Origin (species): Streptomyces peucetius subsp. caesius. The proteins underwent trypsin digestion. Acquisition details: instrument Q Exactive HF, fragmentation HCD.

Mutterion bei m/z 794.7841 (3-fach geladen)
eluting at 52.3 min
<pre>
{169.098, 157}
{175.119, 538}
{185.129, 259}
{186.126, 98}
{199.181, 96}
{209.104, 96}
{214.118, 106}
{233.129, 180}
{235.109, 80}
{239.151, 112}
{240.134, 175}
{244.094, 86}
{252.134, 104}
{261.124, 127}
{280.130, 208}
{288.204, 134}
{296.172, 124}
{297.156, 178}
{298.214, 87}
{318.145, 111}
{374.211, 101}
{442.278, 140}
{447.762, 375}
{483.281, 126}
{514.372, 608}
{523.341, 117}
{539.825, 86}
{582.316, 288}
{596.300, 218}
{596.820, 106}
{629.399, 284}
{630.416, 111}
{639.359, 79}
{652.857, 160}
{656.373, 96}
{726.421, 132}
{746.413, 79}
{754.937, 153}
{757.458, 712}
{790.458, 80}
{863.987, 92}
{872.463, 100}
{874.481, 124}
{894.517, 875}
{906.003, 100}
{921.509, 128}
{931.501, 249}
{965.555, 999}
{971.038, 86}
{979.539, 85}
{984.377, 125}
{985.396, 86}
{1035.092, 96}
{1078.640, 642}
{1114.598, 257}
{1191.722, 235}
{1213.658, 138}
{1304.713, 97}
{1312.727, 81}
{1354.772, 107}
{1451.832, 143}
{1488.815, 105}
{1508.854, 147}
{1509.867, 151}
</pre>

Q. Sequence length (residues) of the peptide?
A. Peptide length = 20 residues.

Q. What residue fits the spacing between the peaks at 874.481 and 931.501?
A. Taking the difference yields 57.020, in agreement with glycine (G), residue mass 57.021.

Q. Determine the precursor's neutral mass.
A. 2381.330 Da, calculated as (m/z − 1.00728) × 3.

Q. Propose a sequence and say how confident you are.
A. (+57.02)-KQKVDFAGPYLLAHQDLLIR
ID confidence: 0.85
Not ruled out: K(+57.02)QKVDFAGPYLLAHQDLLIR (confidence 0.05)
Too few site-determining ions to place the modification firmly.

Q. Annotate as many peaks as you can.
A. y8 = 965.555; y7 = 894.517; y6 = 757.458; y9 = 1078.640; y4 = 514.372; y1 = 175.119; y7²⁺ = 447.762; y5 = 629.399; int LA = 185.129; b8 = 931.501; y10 = 1191.722; int PY-CO = 233.129; b2-NH3 = 297.156; b11²⁺ = 652.857; y13²⁺ = 754.937; y13 isotope = 1509.867; y13 = 1508.854; y12 = 1451.832; b3 = 442.278; y2 = 288.204; y12²⁺ = 726.421; y16²⁺ = 921.509; int PY = 261.124; y8²⁺ = 483.281; b2-H2O = 296.172; b7 = 874.481; b4-H2O = 523.341; int GPY = 318.145; y11 = 1354.772; b13 = 1488.815; int PYL = 374.211; b1 = 186.126; b11 = 1304.713; b5 = 656.373; y18²⁺ = 1035.092; int AH = 209.104; y15²⁺ = 863.987; int LLA = 298.214; int QD = 244.094; y17²⁺ = 971.038; y9²⁺ = 539.825; y14²⁺ = 790.458; y13-NH3²⁺ = 746.413

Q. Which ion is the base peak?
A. The m/z 965.555 peak is y8, meaning the last 8 residues (AHQDLLIR), charge 1+.